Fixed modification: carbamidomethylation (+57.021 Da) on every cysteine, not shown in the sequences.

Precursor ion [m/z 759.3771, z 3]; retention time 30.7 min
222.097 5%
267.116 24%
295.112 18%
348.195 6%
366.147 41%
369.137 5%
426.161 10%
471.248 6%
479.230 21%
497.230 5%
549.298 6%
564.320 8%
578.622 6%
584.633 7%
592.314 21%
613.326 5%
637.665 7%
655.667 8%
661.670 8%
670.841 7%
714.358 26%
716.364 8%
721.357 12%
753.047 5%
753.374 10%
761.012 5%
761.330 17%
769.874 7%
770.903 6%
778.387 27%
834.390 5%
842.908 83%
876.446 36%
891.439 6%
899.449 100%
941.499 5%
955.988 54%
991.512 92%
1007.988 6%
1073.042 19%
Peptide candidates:
#1 MYALLEQSNERPPSAEEIAK	high
Mods: none | Theoretical neutral mass: 2275.1154 Da | Precursor error: -2.6 ppm | Share of listed intensity explained: 79% | Bonds covered: 10 of 19 | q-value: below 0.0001 | Source protein: RNA polymerase primary sigma factor (sigA, A0A1G5B1B9) | Residues: 141-160 | Observed mass: 2275.109 Da
Fragment annotation: 267.12 is a2; 295.11 is b2; 366.15 is b3; 471.25 is y9 2+; 479.23 is b4; 549.30 is y10 2+; 564.32 is a5; 592.31 is b5; 637.67 is y17 3+; 670.84 is y12 2+; 714.36 is y13 2+; 721.36 is b6; 753.37 is p-H2O 3+; 769.87 is y14-NH3 2+; 778.39 is y14 2+; 834.39 is y15-NH3 2+; 842.91 is y15 2+; 899.45 is y16 2+; 941.50 is y9; 955.99 is y17 2+; 991.51 is y18 2+; 1073.04 is y19 2+

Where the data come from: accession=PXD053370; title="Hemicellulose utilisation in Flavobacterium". Organism: Flavobacterium sp. F52. Sample conditions: strain: DSM2064 (UW101); material: whole cells; medium: minimal A medium with xyloglucan. Digestion: trypsin. Run on Orbitrap Fusion.